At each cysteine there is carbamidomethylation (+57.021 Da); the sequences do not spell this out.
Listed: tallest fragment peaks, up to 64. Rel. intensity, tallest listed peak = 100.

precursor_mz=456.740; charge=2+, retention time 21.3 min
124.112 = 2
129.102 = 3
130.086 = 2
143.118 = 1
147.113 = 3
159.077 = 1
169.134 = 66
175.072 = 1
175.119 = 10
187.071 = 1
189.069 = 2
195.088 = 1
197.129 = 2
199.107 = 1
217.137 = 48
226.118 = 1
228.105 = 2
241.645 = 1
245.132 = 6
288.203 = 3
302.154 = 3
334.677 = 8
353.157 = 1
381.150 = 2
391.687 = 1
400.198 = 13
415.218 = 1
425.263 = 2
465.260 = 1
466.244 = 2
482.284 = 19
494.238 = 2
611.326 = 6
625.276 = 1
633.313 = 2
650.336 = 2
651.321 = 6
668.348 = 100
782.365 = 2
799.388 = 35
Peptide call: LMGEGHLR (0.99)
Mods: none
Formula: C38H65N13O11S
Intensity explained: 75%
Bond coverage: 7 of 7
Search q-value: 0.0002
Species: Dicentrarchus labrax
Precursor neutral mass: 911.465 Da
Assigned peaks: 159.08: GE-CO internal | 175.12: y1 | 187.07: GE internal | 189.07: MG internal | 195.09: GH internal | 217.14: a2 | 241.65: y4^2 | 245.13: b2 | 288.20: y2 | 302.15: b3 | 334.68: y6^2 | 381.15: GEGH internal | 391.69: y7-NH3^2 | 400.20: y7^2 | 425.26: y3 | 465.26: y4-NH3 | 482.28: y4 | 611.33: y5 | 625.28: b6 | 650.34: y6-H2O | 651.32: y6-NH3 | 668.35: y6 | 782.37: y7-NH3 | 799.39: y7

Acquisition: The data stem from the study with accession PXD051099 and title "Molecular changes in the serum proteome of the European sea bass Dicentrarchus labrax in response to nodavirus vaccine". Species of origin: Dicentrarchus labrax. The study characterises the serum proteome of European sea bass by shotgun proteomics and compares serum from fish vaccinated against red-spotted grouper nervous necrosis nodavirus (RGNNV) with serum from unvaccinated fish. Sample conditions: material: blood serum. Digested with trypsin. Acquired on Orbitrap Exploris 480.